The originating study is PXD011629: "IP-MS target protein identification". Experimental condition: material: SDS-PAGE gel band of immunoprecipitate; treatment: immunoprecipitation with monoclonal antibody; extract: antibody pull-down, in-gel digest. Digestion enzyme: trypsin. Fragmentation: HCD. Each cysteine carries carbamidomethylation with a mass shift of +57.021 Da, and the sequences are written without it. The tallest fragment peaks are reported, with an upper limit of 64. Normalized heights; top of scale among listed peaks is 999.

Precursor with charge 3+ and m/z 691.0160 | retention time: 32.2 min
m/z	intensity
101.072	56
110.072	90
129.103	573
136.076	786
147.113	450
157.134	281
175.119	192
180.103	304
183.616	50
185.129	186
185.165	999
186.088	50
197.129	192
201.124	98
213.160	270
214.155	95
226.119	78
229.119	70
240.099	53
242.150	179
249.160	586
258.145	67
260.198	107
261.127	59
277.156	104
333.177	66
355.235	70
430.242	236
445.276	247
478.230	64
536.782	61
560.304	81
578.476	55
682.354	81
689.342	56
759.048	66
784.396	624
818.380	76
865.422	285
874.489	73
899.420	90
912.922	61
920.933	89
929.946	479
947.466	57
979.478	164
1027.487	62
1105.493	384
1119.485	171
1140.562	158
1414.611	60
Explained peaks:
147.113	y1
260.198	y2
445.276	y4
560.304	y5
689.342	y6
865.422	y15++
929.946	y16++
979.478	y17++
213.160	b2
129.103	y1-H2O
920.933	y16-H2O++
185.165	a2
101.072	imm Q
Putative IDs:
- IVENGQERVEVEEDGQLK: confident
PTMs: none; Mass error: +1.6 ppm; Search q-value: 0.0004